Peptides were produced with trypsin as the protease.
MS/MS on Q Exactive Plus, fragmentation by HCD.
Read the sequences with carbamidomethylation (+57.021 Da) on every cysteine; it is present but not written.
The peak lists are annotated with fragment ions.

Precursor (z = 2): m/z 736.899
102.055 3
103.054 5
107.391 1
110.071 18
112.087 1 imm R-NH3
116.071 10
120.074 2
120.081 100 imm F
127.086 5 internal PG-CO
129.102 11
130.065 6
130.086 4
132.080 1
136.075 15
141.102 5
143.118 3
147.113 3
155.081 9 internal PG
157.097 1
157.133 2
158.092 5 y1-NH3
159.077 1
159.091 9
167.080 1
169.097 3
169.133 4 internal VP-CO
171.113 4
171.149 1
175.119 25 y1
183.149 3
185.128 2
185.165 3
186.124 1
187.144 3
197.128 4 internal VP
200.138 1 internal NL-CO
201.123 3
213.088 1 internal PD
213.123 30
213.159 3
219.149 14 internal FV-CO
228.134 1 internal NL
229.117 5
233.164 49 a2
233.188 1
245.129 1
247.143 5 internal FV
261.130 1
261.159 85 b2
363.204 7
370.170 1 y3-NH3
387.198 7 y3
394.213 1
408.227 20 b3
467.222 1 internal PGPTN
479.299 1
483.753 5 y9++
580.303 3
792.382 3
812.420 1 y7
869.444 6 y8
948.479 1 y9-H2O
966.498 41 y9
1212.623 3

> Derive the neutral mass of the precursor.
1471.783 Da, which is the difference m/z − 1.00728 multiplied by 2.

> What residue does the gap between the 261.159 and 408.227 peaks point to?
Subtraction gives 147.068, which matches the residue mass of phenylalanine (F) (147.068).

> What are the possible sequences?
1. FLFVPGPTNLPDR | 99%

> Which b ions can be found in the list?
b2 and b3.

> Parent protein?
Serine--glyoxylate aminotransferase (LMG27198_36260, A0A9W6GX41, Methylocystis echinoides), residues 11 to 23; the same sequence is also encoded elsewhere (other genes: 2).

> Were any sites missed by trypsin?
No missed sites.

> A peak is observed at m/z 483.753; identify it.
The signal at m/z 483.753 corresponds to y9++, namely the last 9 residues (PGPTNLPDR), charge 2+.